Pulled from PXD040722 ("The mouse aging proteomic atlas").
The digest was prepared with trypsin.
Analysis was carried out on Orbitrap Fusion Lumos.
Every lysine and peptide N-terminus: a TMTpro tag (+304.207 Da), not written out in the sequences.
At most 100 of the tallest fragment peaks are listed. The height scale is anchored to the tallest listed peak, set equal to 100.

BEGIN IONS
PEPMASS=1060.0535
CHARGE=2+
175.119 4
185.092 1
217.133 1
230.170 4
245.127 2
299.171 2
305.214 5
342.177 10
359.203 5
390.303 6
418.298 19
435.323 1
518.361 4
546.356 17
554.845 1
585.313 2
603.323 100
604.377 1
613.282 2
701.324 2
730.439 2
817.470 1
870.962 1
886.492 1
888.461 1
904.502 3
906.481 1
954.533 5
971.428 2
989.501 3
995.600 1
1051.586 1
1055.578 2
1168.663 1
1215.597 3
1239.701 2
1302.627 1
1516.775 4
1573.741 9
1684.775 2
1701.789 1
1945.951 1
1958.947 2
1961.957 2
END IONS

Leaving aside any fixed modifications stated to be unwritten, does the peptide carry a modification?
No, none to report.

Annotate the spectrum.
175.119: y1 | 359.203: y3 | 603.323: y5 | 888.461: y8 | 989.501: y9 | 1215.597: y11 | 1302.627: y12 | 1573.741: y15 | 1701.789: y16 | 418.298: b1 | 546.356: b2 | 730.439: b4 | 817.470: b5 | 904.502: b6 | 1516.775: b12 | 245.127: y2-NH3 | 342.177: y3-NH3 | 585.313: y5-H2O | 701.324: y6-NH3 | 1684.775: y16-NH3 | 886.492: b6-H2O | 390.303: a1 | 518.361: a2 | 185.092: internal-PS | 613.282: internal-PETGLD | 305.214: cleaved tag

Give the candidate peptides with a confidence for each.
LQPSSSPETGLDPFPSR
P(correct): 0.99

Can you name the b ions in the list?
b1, b2, b4, b5, b6 and b12.

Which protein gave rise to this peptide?
Ataxin-2-like protein (Atxn2l, Q7TQH0), residues 557 to 573.

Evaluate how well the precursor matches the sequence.
Since the calculated m/z is 1060.0532, the error works out to +0.3 ppm.

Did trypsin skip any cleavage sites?
None were missed.